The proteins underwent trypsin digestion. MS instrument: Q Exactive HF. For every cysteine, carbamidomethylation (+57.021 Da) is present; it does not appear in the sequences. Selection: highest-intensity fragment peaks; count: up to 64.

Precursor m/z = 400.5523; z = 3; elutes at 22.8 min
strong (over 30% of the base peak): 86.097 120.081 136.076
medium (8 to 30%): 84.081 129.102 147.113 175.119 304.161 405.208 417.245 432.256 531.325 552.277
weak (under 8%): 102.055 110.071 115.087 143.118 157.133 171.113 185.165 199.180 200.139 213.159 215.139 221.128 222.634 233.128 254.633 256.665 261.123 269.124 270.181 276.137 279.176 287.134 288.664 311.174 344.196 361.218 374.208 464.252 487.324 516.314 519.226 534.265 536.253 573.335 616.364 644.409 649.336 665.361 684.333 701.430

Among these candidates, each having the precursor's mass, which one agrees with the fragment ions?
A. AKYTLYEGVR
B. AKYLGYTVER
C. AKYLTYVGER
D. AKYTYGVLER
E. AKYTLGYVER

D; AKYTYGVLER. Matched b and y ion counts: 3 for A, 3 for B, 3 for C, 8 for D and 4 for E.

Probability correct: 99%
Fragment ions: 84.081 [imm K-NH3], 86.097 [imm L/I], 102.055 [imm E], 136.076 [imm Y], 175.119 [y1], 185.165 [internal VL-CO], 200.139 [b2], 213.159 [internal VL], 270.181 [internal GVL], 287.134 [y2-NH3], 304.161 [y2], 417.245 [y3], 464.252 [b4], 516.314 [y4], 573.335 [y5], 684.333 [b6]